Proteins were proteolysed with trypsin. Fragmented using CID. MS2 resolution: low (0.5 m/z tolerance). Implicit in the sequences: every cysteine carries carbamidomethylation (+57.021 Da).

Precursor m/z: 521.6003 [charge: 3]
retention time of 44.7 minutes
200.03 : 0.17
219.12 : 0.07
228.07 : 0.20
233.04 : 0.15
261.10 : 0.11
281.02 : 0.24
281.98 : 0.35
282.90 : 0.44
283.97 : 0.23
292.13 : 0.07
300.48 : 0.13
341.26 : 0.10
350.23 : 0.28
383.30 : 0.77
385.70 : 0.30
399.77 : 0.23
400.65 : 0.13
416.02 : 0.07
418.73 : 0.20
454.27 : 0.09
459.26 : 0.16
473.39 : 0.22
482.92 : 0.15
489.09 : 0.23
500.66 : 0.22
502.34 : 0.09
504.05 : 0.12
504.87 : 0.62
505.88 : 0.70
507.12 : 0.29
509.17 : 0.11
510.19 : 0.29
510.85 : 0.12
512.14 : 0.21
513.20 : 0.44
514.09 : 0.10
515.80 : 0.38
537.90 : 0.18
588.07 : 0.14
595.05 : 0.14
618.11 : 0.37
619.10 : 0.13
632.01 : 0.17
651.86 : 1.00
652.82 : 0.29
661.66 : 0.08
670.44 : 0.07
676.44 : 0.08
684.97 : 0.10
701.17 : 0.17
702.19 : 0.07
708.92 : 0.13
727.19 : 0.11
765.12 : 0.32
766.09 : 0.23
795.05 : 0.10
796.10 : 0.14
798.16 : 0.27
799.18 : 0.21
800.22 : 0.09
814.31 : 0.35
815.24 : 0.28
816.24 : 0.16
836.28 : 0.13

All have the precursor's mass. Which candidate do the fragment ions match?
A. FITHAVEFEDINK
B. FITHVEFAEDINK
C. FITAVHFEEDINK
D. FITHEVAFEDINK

D

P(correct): 99%
Peak annotations:
233.04  a2
261.10  y2 or b2
383.30  y6 2+
399.77  b7 2+
418.73  y7 2+
473.39  b8 2+
489.09  y4
515.80  parent-H2O 3+
537.90  b9 2+
595.05  b10 2+
618.11  y5
619.10  y5 isotope
651.86  y11 2+ or b11 2+
727.19  b6
765.12  y6
798.16  b7
836.28  y7